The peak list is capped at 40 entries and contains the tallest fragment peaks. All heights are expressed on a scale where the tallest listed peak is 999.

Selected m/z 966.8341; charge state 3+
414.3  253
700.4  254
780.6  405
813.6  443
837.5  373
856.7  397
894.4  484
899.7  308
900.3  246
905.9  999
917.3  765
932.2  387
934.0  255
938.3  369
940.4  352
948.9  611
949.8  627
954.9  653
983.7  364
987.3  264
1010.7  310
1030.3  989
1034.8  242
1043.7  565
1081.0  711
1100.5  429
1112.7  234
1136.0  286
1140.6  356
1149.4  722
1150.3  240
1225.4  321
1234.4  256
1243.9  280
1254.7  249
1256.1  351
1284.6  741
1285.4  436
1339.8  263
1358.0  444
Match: SPFGGGVHTPELH[+57.0215]ADNLEGILAQSPGLK (prob. 0.45) / SPFGGGVHTPELHAD[+57.0215]NLEGILAQSPGLK (prob. 0.10) / SPFGGGVHTPE[+57.0215]LHADNLEGILAQSPGLK (prob. 0.10)
Positional isomers that this scan does not fully resolve.
Assigned peaks for the first candidate:
414.3: y4
700.4: y7
813.6: y8
983.7: y10
1112.7: y11
1339.8: y13
917.3: y17^2+
1030.3: y19^2+
1081.0: y20^2+
1149.4: y21^2+
1256.1: y24^2+
1284.6: y25^2+
856.7: y25^3+
1358.0: y26^2+
905.9: y26^3+
780.6: b15^2+
837.5: b16^2+
894.4: b17^2+
987.3: b19^2+
1043.7: b20^2+
1100.5: b21^2+
1136.0: b22^2+
1034.8: b20-H2O^2+
1234.4: b24-H2O^2+

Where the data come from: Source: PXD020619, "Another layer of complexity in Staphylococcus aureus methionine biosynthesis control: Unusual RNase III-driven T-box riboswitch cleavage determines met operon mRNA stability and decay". The sample is from Staphylococcus aureus subsp. aureus str. Newman. Experimental condition: strain: Newman; material: cells; medium: chemically defined medium without methionine; treatment: methionine addition after methionine deprivation; dose: 10 mM methionine; time: 60 min after methionine addition; method: Orbitrap Elite, label-free. For digestion, trypsin was used. The data were collected using CID fragmentation. Low-resolution MS/MS; allow 0.5 m/z on fragment masses.